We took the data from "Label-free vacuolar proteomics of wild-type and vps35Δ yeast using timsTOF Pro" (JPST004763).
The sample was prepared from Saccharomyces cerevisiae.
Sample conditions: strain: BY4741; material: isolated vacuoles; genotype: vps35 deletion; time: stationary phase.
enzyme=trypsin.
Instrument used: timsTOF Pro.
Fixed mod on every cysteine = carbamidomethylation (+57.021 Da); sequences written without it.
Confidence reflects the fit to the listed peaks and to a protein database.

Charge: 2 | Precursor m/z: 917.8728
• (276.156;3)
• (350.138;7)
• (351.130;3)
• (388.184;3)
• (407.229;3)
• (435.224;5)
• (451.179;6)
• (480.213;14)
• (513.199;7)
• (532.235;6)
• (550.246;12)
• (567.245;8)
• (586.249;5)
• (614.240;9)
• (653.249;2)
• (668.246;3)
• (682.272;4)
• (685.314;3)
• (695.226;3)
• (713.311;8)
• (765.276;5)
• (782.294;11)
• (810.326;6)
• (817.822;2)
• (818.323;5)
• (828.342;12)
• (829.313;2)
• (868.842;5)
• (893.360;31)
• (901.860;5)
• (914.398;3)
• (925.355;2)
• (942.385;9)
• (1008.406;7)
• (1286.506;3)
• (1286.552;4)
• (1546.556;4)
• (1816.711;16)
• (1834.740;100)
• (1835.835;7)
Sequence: VTAYDYDNPNDSGM(+15.99)EK [secure]
Mods: oxidation on M14 | Chemical formula: C76H111N19O32S | Explained intensity: 71% | Bond coverage: 11 of 15 | Organism: Saccharomyces cerevisiae
Peaks accounted for: [(276.16, "y2"), (480.21, "y4"), (567.25, "y5"), (682.27, "y6"), (893.36, "y8"), (782.29, "y13^2+"), (817.82, "y14^2+"), (435.22, "b4"), (550.25, "b5"), (713.31, "b6"), (828.34, "b7"), (942.39, "b8"), (1546.56, "y13-NH3"), (810.33, "b7-H2O"), (925.36, "b8-NH3"), (407.23, "a4"), (1834.74, "precursor"), (350.14, "internal AYD"), (513.20, "internal AYDY")]